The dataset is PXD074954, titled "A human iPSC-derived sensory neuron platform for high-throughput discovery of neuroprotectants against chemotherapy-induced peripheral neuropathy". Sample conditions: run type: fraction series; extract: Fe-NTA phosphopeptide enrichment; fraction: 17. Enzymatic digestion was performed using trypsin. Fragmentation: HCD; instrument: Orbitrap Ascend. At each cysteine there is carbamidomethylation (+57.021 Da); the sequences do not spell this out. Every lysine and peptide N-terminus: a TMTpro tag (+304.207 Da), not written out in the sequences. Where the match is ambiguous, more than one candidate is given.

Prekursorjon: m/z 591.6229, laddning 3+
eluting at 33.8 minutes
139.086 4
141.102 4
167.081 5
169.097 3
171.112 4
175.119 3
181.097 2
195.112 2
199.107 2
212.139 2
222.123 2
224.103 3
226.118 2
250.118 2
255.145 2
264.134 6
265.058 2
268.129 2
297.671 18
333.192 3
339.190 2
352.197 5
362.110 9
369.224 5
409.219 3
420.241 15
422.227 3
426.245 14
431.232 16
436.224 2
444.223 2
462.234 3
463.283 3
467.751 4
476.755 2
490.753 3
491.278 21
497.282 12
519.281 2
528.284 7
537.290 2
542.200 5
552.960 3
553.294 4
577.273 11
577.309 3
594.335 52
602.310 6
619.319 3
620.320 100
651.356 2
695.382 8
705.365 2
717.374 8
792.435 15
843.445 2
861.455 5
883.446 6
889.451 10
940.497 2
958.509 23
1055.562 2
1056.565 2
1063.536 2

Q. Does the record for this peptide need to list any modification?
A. Yes, the peptide bears phosphorylation on S6.

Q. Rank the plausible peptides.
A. DAEPPS[+79.9663]PTPAGPPR (high)

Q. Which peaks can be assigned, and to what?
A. 141.102 = internal-PA-28 | 169.097 = internal-PA | 171.112 = internal-PT-28 | 175.119 = y(1) | 181.097 = internal-PT-18 | 195.112 = internal-PP | 199.107 = internal-PT | 226.118 = internal-PAG | 255.145 = y(2)-17 | 265.058 = internal-PS[+79.9663] | 297.671 = y(6)^2 | 339.190 = y(7)-18^2 | 352.197 = y(3)-17 | 362.110 = internal-PPS[+79.9663] | 369.224 = y(3) | 409.219 = y(4)-17 | 420.241 = b(1) | 426.245 = y(4) | 431.232 = y(9)-98^2 | 463.283 = a(2) | 491.278 = b(2) | 497.282 = y(5) | 528.284 = y(11)-98^2 | 577.273 = y(11)^2 | 577.309 = y(6)-17 | 594.335 = y(6) | 602.310 = b(3)-18 | 620.320 = b(3) | 695.382 = y(7) | 717.374 = b(4) | 792.435 = y(8) | 861.455 = y(9)-98 | 883.446 = b(6)-98 | 958.509 = y(10)-98 | 1055.562 = y(11)-98 | 1056.565 = y(11)-98 13C

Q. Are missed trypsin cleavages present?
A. None present.

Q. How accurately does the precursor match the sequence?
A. From the calculated m/z, 591.6228, an error of +0.1 ppm follows.

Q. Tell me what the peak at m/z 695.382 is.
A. Identity of m/z 695.382: y(7) - the last 7 residues (TPAGPPR), charge 1+.